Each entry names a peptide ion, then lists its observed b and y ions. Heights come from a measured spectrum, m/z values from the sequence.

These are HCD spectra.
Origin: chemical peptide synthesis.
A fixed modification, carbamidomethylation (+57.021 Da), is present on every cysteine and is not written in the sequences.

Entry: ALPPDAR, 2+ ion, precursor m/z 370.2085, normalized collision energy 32
1. 555.289 [51.0] [y5]
2. 458.236 [76.0] [y4]
3. 361.183 [12.0] [y3]
4. 278.148 [59.0] [y5²⁺]
5. 246.156 [100.0] [y2]
6. 229.622 [20.0] [y4²⁺]
7. 185.128 [9.0] [b2]
8. 175.119 [13.0] [y1]

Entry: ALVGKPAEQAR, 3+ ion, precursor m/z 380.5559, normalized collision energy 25
1. 856.464 [2.0] [y8]
2. 671.347 [96.0] [y6]
3. 574.294 [4.0] [y5]
4. 534.812 [7.0] [y10²⁺]
5. 503.257 [3.0] [y4]
6. 478.270 [100.0] [y9²⁺]
7. 428.735 [33.0] [y8²⁺]
8. 400.225 [12.0] [y7²⁺]
9. 374.215 [3.0] [y3]
10. 336.177 [23.0] [y6²⁺]
11. 185.128 [28.0] [b2]
12. 175.119 [1.0] [y1]

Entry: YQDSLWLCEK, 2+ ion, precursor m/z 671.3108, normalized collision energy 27
1. 1178.551 [5.0] [y9]
2. 1050.492 [100.0] [y8]
3. 935.466 [23.0] [y7]
4. 906.436 [2.0] [b7]
5. 848.433 [13.0] [y6]
6. 793.352 [3.0] [b6]
7. 735.349 [44.0] [y5]
8. 607.272 [4.0] [b5]
9. 589.779 [9.0] [y9²⁺]
10. 549.270 [33.0] [y4]
11. 494.188 [6.0] [b4]
12. 436.186 [34.0] [y3]
13. 407.156 [21.0] [b3]
14. 292.129 [70.0] [b2]
15. 276.155 [7.0] [y2]
16. 147.113 [5.0] [y1]

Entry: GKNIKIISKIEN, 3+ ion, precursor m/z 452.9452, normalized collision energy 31
1. 944.578 [6.0] [y8]
2. 816.483 [23.0] [y7]
3. 767.514 [4.0] [b7]
4. 703.398 [67.0] [y6]
5. 654.430 [25.0] [b6]
6. 612.887 [10.0] [b11²⁺]
7. 590.314 [100.0] [y5]
8. 586.356 [35.0] [y10²⁺]
9. 548.366 [5.0] [b10²⁺]
10. 541.346 [39.0] [b5]
11. 529.334 [5.0] [y9²⁺]
12. 503.282 [17.0] [y4]
13. 491.824 [7.0] [b9²⁺]
14. 472.792 [14.0] [y8²⁺]
15. 413.251 [46.0] [b4]
16. 384.261 [7.0] [b7²⁺]
17. 375.187 [8.0] [y3]
18. 352.203 [6.0] [y6²⁺]
19. 327.719 [42.0] [b6²⁺]
20. 300.167 [26.0] [b3]
21. 271.176 [8.0] [b5²⁺]
22. 262.103 [6.0] [y2]
23. 186.124 [54.0] [b2]
24. 133.061 [40.0] [y1]

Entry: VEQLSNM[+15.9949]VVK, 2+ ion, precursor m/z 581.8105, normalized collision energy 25
1. 1063.545 [7.0] [y9]
2. 1016.508 [5.0] [b9]
3. 934.503 [73.0] [y8]
4. 818.371 [2.0] [b7]
5. 806.444 [72.0] [y7]
6. 693.360 [100.0] [y6]
7. 606.328 [21.0] [y5]
8. 557.293 [3.0] [b5]
9. 532.276 [15.0] [y9²⁺]
10. 492.285 [7.0] [y4]
11. 470.261 [15.0] [b4]
12. 467.755 [59.0] [y8²⁺]
13. 403.726 [4.0] [y7²⁺]
14. 357.177 [73.0] [b3]
15. 347.184 [5.0] [y6²⁺]
16. 345.250 [6.0] [y3]
17. 246.181 [15.0] [y2]
18. 229.118 [84.0] [b2]
19. 147.113 [34.0] [y1]

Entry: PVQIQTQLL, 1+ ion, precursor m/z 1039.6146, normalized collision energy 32
1. 908.520 [6.0] [b8]
2. 795.436 [11.0] [b7]
3. 667.377 [11.0] [b6]
4. 602.351 [2.0] [y5]
5. 566.330 [24.0] [b5]
6. 474.292 [2.0] [y4]
7. 438.271 [31.0] [b4]
8. 373.245 [2.0] [y3]
9. 325.187 [100.0] [b3]
10. 197.128 [11.0] [b2]
11. 132.102 [1.0] [y1]